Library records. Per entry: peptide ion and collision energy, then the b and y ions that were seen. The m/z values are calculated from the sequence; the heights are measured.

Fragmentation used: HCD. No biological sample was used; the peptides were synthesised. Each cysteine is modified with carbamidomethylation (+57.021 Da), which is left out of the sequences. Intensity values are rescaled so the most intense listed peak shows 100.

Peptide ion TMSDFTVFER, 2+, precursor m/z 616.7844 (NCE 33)
175.119 25 y1
233.095 14 b2
304.162 2 y2
320.127 2 b3
326.177 1 y5++
435.154 1 b4
451.230 13 y3
550.298 9 y4
651.346 21 y5
798.414 33 y6
913.441 16 y7
1000.473 100 y8
1131.514 4 y9

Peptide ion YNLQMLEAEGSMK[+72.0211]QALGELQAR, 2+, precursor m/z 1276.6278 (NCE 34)
175.119 69 y1
246.156 18 y2
278.114 100 b2
374.215 21 y3
391.198 42 b3
487.299 40 y4
519.256 18 b4
616.341 11 y5
650.297 11 b5
673.363 72 y6
786.447 30 y7
857.484 45 y8
985.543 39 y9
1185.659 35 y10
1316.699 22 y11
1403.731 15 y12
1460.753 90 y13
1589.795 49 y14
1660.832 65 y15
1789.875 43 y16
1902.959 18 y17

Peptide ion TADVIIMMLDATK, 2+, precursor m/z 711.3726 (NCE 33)
147.113 11 y1
173.092 29 b2
248.160 5 y2
288.119 100 b3
319.198 14 y3
387.187 34 b4
434.225 18 y4
500.271 10 b5
547.309 14 y5
613.356 2 b6
678.349 22 y6
809.390 36 y7
922.474 62 y8
1035.558 45 y9
1134.626 8 y10
1249.653 14 y11

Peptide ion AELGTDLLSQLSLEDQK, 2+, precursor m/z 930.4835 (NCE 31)
147.113 10 y1
201.087 100 b2
275.171 36 y2
314.171 23 b3
371.193 4 b4
390.198 60 y3
472.240 10 b5
519.241 31 y4
587.267 17 b6
632.325 24 y5
700.351 21 b7
719.357 65 y6
813.435 6 b8
830.444 10 y15++
832.441 37 y7
900.467 6 b9
960.500 14 y8
1028.526 3 b10
1047.532 97 y9
1141.610 3 b11
1160.616 43 y10
1273.700 19 y11
1388.727 18 y12
1489.774 5 y13
1546.796 18 y14
1659.880 4 y15

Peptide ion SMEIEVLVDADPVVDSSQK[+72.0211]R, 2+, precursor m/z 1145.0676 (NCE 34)
175.119 50 y1
219.080 11 b2
348.122 28 b3
461.206 13 b4
590.249 15 b5
677.358 29 y5
689.317 17 b6
792.385 10 y6
802.401 10 b7
1087.574 100 y9
1202.601 9 y10
1273.638 22 y11
1388.665 32 y12
1487.734 18 y13
1600.818 16 y14

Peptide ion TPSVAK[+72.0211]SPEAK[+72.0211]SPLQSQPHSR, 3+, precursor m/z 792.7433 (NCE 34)
175.119 31 y1
199.108 15 b2
262.151 5 y2
385.208 5 b4
456.245 5 b5
496.263 64 y4
525.278 14 y9++
624.321 6 y5
656.361 7 b6
711.353 33 y6
743.393 20 b7
817.418 10 y14++
839.412 36 y7
952.496 16 y8
969.489 8 b9
1040.526 10 b10
1049.549 100 y9
1136.581 40 y10
1336.697 14 y11
1407.734 7 y12
1633.829 6 y14

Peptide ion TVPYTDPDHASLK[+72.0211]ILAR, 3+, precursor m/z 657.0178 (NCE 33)
175.119 42 y1
201.123 38 b2
246.156 13 y2
359.240 14 y3
472.324 22 y4
540.830 33 y9++
598.343 6 y10++
646.870 100 y11++
649.307 9 b12++
672.440 21 y5
704.383 20 y12++
754.907 64 y13++
785.524 19 y6
836.439 58 y14++
872.556 76 y7
884.965 67 y15++
943.594 62 y8
1080.652 25 y9
1195.679 8 y10
1292.732 39 y11
1297.606 3 b12
1407.759 8 y12
1508.807 11 y13

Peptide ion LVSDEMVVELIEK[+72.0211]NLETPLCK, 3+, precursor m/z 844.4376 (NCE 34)
147.113 59 y1
213.160 80 b2
300.192 16 b3
415.219 17 b4
544.261 34 b5
675.302 91 b6
774.370 100 b7
873.439 44 b8
1002.481 80 b9
1115.565 37 b10
1228.649 14 b11

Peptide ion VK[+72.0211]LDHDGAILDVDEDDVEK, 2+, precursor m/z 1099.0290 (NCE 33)
147.113 37 y1
276.155 56 y2
300.192 79 b2
375.224 45 y3
413.276 16 b3
490.251 47 y4
605.278 34 y5
625.325 22 b11++
665.362 32 b5
734.320 44 y6
780.389 53 b6
835.381 15 y15++
837.410 17 b7
849.347 38 y7
892.895 12 y16++
908.447 89 b8
948.416 42 y8
949.437 24 y17++
1021.531 100 b9
1063.443 44 y9
1134.615 42 b10
1176.527 60 y10
1249.642 76 b11
1289.611 26 y11
1348.711 36 b12
1417.669 46 y13
1463.738 25 b13
1532.696 40 y14
1592.780 12 b14
1669.755 21 y15
1707.807 12 b15
1784.782 15 y16
1822.834 21 b16
1921.903 12 b17

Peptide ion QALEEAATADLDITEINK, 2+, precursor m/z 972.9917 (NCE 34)
147.113 77 y1
200.103 94 b2
261.156 65 y2
313.187 100 b3
374.240 22 y3
442.230 62 b4
503.282 41 y4
604.330 73 y5
717.414 40 y6
832.441 34 y7
945.525 28 y8
1060.552 37 y9
1131.589 35 y10
1232.637 82 y11
1303.674 74 y12
1374.711 76 y13
1503.754 35 y14
1632.796 25 y15

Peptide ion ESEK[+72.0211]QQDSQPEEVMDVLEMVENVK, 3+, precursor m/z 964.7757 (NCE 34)
147.113 41 y1
246.181 33 y2
360.224 59 y3
489.267 89 y4
546.241 30 b4
588.335 52 y5
615.268 11 b10++
674.299 39 b5
719.376 73 y6
744.310 12 b12++
802.358 38 b6
848.418 99 y7
917.385 26 b7
961.502 100 y8
1004.417 18 b8
1060.571 42 y9
1132.475 81 b9
1175.598 66 y10
1306.638 77 y11
1405.707 30 y12
1534.749 13 y13

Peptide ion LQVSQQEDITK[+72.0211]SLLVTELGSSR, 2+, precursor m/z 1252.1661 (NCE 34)
175.119 59 y1
242.150 100 b2
262.151 9 y2
341.218 23 b3
406.204 43 y4
519.289 43 y5
648.331 20 y6
749.379 74 y7
848.447 52 y8
961.531 43 y9
1074.615 22 y10
1161.647 52 y11
1361.763 24 y12
1462.811 36 y13
1575.895 14 y14
1690.922 14 y15
1819.965 13 y16

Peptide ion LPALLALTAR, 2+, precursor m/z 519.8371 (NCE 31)
175.119 15 y1
211.144 1 b2
246.156 4 y2
282.181 94 b3
322.708 1 y6++
379.250 1 y7++
395.265 39 b4
508.349 13 b5
531.325 74 y5
579.386 1 b6
644.409 91 y6
692.471 1 b7
757.493 100 y7
793.518 1 b8
864.555 1 b9

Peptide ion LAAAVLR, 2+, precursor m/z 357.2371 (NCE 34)
175.119 71 y1
185.128 38 b2
256.166 5 b3
288.203 13 y2
327.203 2 b4
387.271 18 y3
426.271 2 b5
458.309 36 y4
529.346 100 y5
600.383 77 y6